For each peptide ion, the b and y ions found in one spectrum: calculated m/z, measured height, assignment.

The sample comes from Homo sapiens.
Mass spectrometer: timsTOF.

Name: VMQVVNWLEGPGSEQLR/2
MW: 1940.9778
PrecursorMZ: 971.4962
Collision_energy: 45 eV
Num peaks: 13
359.175 508 b3
458.243 455 b4
557.312 455 b5
671.354 839 b6
786.410 660 y7
843.432 357 y8
857.434 277 b7
972.474 232 y9
1085.559 464 y10
1099.560 999 b9
1271.638 794 y11
1385.681 401 y12
1484.749 428 y13

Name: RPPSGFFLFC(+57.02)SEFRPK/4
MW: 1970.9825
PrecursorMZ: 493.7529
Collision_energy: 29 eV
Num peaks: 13
400.267 395 y3
462.224 693 y7^2+
495.267 733 b5
535.758 733 y8^2+
547.335 524 y4
592.300 354 y9^2+
642.336 999 b6
665.834 781 y10^2+
676.378 669 y5
763.410 733 y6
789.404 685 b7
923.440 491 y7
1070.509 89 y8

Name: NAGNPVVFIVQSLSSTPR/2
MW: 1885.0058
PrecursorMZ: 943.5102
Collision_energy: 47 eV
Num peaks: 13
272.172 539 y2
357.152 999 b4
454.204 712 b5
547.283 907 y5
553.273 597 b6
652.341 655 b7
660.367 586 y6
747.400 505 y7
799.410 643 b8
875.458 310 y8
974.527 586 y9
1087.611 494 y10
1234.679 425 y11

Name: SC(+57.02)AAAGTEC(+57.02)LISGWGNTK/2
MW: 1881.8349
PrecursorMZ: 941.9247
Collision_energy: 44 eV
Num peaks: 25
248.070 384 b2
319.107 608 b3
362.203 442 y3
390.144 930 b4
419.225 940 y4
461.181 733 b5
518.203 118 b6
605.304 218 y5
619.250 297 b7
662.326 608 y6
748.293 425 b8
749.358 999 y7
862.442 626 y8
908.324 180 b9
975.526 83 y9
1021.408 273 b10
1134.492 204 b11
1135.556 266 y10
1221.524 114 b12
1264.599 225 y11
1365.647 297 y12
1422.668 259 y13
1464.625 173 b14
1493.705 159 y14
1564.742 31 y15